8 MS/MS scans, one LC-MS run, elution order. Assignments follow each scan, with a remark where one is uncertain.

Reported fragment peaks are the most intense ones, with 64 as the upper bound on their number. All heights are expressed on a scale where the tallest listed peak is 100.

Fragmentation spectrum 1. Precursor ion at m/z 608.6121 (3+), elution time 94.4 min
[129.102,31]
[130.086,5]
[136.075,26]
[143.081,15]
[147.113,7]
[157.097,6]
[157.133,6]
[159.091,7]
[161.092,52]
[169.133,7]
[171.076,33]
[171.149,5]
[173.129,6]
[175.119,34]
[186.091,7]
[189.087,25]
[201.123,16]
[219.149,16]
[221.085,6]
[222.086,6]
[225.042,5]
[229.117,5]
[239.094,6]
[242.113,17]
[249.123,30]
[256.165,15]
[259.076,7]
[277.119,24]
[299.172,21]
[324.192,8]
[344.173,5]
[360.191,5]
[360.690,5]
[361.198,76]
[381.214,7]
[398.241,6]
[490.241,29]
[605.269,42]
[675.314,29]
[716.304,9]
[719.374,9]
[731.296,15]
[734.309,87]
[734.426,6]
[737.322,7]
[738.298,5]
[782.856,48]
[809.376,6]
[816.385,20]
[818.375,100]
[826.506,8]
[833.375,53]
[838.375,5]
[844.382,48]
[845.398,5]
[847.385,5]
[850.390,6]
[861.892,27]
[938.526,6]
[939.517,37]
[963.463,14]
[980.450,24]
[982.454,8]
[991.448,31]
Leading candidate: no peptide assigned

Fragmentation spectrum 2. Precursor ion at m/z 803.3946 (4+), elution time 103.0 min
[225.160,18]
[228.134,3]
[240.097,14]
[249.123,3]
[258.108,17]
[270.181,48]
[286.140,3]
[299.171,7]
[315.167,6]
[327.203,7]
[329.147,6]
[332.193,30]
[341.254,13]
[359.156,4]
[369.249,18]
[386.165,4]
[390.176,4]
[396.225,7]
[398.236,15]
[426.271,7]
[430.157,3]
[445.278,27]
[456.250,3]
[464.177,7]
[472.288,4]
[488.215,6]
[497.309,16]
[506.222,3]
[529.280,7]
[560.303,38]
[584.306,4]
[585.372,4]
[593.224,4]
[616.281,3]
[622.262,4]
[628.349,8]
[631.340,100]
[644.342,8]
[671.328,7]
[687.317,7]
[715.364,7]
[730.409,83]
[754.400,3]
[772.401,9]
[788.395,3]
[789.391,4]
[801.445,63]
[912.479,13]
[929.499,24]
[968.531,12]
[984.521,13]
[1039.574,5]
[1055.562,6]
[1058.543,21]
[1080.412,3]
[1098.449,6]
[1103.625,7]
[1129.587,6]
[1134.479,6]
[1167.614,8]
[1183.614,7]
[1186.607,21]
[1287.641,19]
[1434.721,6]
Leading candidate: VAVVGAM[Oxidation]SGPVAQYGDQEFTGAEQAVADINAK selected as M+1
Posterior probability: 90%
Could also be: VAVVGAMSGP[Oxidation]VAQYGDQEFTGAEQAVADINAK selected as M+1, 5%
Modifications: oxidation on M7; Theoretical neutral mass: 3208.5347 Da
Matched peaks for the leading candidate: internal IN = 228.134, internal QE-H2O = 240.097, internal FT = 249.123, internal QE = 258.108, b3 = 270.181, internal VAD = 286.140, internal VAQ = 299.171, y3-NH3 = 315.167, internal AVVG = 327.203, internal AEQ = 329.147, y3 = 332.193, a4 = 341.254, internal TGAE = 359.156, b4 = 369.249, internal GAEQ = 386.165, internal PVAQ = 396.225, b5 = 426.271, internal GDQE = 430.157, y4 = 445.278, y9-H2O++ = 456.250, internal QYGD = 464.177, b6 = 497.309, internal QEFT = 506.222, y5 = 560.303, y6 = 631.340, b7 = 644.342, y7 = 730.409, b9 = 788.395, b9 isotope = 789.391, y8 = 801.445, y9-NH3 = 912.479, y9 = 929.499, b11 = 984.521, b12 = 1055.562, y10 = 1058.543, y11 = 1129.587, b13 = 1183.614, y12 = 1186.607, y13 = 1287.641, y14 = 1434.721

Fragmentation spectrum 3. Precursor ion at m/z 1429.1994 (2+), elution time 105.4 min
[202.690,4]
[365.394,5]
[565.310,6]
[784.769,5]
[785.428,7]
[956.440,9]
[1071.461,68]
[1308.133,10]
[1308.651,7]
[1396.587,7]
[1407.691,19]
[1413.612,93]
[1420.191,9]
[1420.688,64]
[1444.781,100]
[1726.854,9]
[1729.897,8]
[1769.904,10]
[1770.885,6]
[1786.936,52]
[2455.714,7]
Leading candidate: none found

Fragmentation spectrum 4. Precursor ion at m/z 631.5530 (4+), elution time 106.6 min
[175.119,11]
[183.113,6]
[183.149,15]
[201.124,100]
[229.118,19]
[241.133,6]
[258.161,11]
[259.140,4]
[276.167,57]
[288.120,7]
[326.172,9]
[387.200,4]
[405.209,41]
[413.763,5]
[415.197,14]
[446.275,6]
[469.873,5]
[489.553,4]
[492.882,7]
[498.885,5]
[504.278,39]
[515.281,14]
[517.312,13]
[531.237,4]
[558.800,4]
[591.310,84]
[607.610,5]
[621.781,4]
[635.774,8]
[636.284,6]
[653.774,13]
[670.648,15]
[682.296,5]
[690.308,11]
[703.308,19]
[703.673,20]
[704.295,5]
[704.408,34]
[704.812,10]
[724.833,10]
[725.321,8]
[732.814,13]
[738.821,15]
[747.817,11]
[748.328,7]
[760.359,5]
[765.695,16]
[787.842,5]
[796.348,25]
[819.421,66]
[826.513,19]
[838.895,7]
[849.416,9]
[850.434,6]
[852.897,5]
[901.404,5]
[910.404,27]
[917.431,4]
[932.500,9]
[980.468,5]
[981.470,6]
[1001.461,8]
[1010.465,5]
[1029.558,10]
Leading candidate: unassigned

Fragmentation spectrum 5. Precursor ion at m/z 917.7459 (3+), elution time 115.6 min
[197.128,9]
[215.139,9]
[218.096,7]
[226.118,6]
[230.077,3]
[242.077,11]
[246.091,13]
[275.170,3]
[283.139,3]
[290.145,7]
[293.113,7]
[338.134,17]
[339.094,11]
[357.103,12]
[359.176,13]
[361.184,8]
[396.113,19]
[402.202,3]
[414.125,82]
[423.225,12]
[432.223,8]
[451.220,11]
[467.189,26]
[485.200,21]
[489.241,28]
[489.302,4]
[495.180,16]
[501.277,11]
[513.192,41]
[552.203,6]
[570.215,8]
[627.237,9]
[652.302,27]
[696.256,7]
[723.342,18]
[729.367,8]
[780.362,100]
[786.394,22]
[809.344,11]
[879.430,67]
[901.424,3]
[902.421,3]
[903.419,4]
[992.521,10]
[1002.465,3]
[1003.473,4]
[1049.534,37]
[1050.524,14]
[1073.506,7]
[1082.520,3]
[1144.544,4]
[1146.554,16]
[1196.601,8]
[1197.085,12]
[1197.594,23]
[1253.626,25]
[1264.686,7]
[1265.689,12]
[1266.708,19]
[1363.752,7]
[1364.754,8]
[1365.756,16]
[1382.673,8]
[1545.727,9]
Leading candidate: SN[Ammonia-loss]GDGVGGSISYEYEGFGIVGAYGAADR
Posterior probability: 70%
Could also be: something unlisted, 30%
Matched peaks: internal GDG = 230.077, b3 = 242.077, y2 = 290.145, internal YE = 293.113, b4-H2O = 339.094, b4 = 357.103, y3 = 361.184, b5-H2O = 396.113, b5 = 414.125, y4 = 432.223, internal SISY = 451.220, a6 = 485.200, y5 = 489.241, b6-H2O = 495.180, b6 = 513.192, b7-H2O = 552.203, b7 = 570.215, b8 = 627.237, y6 = 652.302, b9-H2O = 696.256, y7 = 723.342, y8 = 780.362, b10-H2O = 809.344, y9 = 879.430, y10 = 992.521, y11 = 1049.534, y12 = 1196.601, y13 = 1253.626, y14 = 1382.673, y15 = 1545.727

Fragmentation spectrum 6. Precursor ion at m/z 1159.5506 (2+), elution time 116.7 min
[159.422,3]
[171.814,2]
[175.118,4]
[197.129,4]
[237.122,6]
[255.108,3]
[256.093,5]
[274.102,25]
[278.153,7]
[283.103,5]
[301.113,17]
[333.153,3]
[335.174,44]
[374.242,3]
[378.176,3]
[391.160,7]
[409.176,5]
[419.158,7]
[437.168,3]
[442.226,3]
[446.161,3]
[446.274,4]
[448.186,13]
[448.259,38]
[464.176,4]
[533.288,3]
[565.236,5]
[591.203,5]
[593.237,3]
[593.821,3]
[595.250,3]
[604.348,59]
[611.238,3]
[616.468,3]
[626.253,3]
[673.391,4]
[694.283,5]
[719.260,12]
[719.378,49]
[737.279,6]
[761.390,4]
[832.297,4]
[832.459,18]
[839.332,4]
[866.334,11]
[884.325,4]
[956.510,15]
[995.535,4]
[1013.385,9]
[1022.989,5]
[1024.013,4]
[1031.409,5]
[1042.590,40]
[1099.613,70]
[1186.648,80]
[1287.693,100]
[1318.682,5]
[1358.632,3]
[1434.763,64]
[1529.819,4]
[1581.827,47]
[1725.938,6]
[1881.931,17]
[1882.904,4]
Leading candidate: GDTYN[Deamidated]GQFFTSGPLIDGVLGMK
Posterior probability: 98%
Could also be: none
Modifications: deamidation on N5; Theoretical neutral mass: 2317.0936 Da; Organism: Escherichia coli
Matched peaks: b3-H2O = 256.093, b3 = 274.102, y2 = 278.153, internal N[Deamidated]GQ = 301.113, internal GQF = 333.153, y3 = 335.174, b4-H2O = 419.158, b4 = 437.168, y4 = 448.259, internal YN[Deamidated]GQ = 464.176, b6-H2O = 591.203, y12++ = 593.821, y6 = 604.348, b7-H2O = 719.260, y7 = 719.378, b7 = 737.279, y8 = 832.459, b8-H2O = 866.334, b8 = 884.325, b9-H2O = 1013.385, y19++ = 1022.989, b9 = 1031.409, y10 = 1042.590, y11 = 1099.613, y12 = 1186.648, y13 = 1287.693, y14 = 1434.763, y15 = 1581.827, y18 = 1881.931

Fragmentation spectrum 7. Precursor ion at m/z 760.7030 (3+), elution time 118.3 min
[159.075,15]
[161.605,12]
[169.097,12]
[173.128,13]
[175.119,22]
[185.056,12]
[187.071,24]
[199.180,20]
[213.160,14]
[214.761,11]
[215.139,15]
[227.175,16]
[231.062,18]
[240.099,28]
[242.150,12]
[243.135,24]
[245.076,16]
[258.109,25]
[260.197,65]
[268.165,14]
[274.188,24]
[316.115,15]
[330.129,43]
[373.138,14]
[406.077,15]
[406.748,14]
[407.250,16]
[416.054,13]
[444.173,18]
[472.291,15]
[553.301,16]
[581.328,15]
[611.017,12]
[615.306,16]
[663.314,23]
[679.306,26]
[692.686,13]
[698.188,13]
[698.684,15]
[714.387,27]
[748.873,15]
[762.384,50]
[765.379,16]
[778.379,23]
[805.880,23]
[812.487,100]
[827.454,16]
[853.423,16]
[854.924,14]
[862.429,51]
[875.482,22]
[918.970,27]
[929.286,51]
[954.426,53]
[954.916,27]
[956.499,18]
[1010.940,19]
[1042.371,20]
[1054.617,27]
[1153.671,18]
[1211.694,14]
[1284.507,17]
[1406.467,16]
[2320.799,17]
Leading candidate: ADEQILDIGDASAQELAEILK plus a calcium ion in place of two protons (+37.947 Da), site not determined
Posterior probability: 40%
Could also be: something unlisted, 60%
Matched peaks: a2 = 159.075, b2 = 187.071, y2 = 260.197, b3 = 316.115, b4 = 444.173, y12++ = 663.314, y19+++ = 698.684, y15++ = 805.880, y7 = 853.423, y16++ = 862.429, y17++ = 918.970

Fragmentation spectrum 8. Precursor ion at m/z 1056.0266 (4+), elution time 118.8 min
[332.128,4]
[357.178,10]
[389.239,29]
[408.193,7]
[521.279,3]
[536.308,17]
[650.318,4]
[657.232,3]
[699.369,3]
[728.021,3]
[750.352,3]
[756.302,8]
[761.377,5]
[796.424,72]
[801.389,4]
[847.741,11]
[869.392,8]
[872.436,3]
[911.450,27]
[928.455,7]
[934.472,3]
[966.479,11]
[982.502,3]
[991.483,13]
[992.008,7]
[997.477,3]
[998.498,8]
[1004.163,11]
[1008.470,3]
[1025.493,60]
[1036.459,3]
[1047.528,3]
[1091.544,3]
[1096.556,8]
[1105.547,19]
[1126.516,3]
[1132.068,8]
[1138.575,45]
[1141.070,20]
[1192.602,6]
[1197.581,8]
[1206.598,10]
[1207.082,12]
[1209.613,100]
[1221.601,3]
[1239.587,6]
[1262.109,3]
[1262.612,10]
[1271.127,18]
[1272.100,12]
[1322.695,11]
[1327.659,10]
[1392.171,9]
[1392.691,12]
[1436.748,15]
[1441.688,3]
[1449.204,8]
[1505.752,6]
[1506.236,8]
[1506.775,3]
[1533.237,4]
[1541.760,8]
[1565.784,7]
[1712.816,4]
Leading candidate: ETC[Carbamidomethyl]HEVLKELGTKDDLLEVAMELENIALNDPYFIEK selected as M+2
Posterior probability: 99%
Could also be: none
Modifications: carbamidomethylation on C3; Theoretical neutral mass: 4218.0752 Da; Organism: Escherichia coli
Matched peaks: internal AME = 332.128, internal LEN = 357.178, y3 = 389.239, internal PYF = 408.193, internal PYFI = 521.279, y4 = 536.308, internal PYFIE = 650.318, b5 = 657.232, y5 = 699.369, b6 = 756.302, y6 = 796.424, b22+++ = 847.741, b7 = 869.392, y7 = 911.450, b24+++ = 928.455, b25+++ = 966.479, b17-H2O++ = 982.502, b17++ = 991.483, b8 = 997.477, b26+++ = 1004.163, y8-NH3 = 1008.470, y8 = 1025.493, b19-H2O++ = 1096.556, b19++ = 1105.547, b9 = 1126.516, b20-H2O++ = 1132.068, y9 = 1138.575, b20++ = 1141.070, y10-NH3 = 1192.602, b21-H2O++ = 1197.581, b21++ = 1206.598, y10 = 1209.613, b10-H2O = 1221.601, b10 = 1239.587, b22-H2O++ = 1262.109, b22-NH3++ = 1262.612, b22++ = 1271.127, y11 = 1322.695, b23++ = 1327.659, b24++ = 1392.171, y12 = 1436.748, b25++ = 1449.204, b26++ = 1505.752, y13 = 1565.784

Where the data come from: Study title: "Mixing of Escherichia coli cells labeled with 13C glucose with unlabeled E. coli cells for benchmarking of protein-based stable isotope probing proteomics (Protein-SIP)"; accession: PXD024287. Organism: Escherichia coli. Experimental condition: strain: K-12; material: cell pellet; medium: M9 minimal medium with glucose. The digesting enzyme was trypsin. Acquisition details: instrument Q Exactive Plus, fragmentation HCD.